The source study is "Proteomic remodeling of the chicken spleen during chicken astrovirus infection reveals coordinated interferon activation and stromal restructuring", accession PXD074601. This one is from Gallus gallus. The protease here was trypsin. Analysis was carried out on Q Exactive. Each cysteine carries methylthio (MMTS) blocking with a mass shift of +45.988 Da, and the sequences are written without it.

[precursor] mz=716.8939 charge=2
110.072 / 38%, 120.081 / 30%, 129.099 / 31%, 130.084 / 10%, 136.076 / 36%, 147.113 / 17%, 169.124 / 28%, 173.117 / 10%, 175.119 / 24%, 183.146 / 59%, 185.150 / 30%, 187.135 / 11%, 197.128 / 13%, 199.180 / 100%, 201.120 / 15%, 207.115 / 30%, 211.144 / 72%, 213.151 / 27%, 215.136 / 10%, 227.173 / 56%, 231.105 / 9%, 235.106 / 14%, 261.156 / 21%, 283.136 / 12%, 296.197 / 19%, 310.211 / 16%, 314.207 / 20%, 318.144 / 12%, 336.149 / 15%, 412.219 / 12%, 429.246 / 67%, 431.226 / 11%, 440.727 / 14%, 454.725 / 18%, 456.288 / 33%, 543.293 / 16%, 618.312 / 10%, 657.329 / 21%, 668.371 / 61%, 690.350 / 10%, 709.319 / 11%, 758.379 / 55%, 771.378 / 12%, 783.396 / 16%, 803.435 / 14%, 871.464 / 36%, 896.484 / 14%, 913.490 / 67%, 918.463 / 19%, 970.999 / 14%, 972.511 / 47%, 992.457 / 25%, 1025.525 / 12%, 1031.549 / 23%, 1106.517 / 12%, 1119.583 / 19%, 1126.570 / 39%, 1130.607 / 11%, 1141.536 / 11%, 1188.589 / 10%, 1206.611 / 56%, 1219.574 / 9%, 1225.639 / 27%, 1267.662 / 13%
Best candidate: LLSFTLTNNPANK
Confidence: confident
Next best: -
Calculated monoisotopic mass: 1431.7722 Da
Precursor error: +0.7 ppm
Backbone bonds with an ion: 10 of 12
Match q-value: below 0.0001
Fragment annotation: 120.081 Imm-F, 147.113 y1, 199.180 a2, 227.173 b2, 261.156 y2, 296.197 b3-H2O, 314.207 b3, 412.219 y4-NH3, 429.246 y4, 543.293 y5, 657.329 y6, 758.379 y7, 871.464 y8, 972.511 y9, 1119.583 y10, 1206.611 y11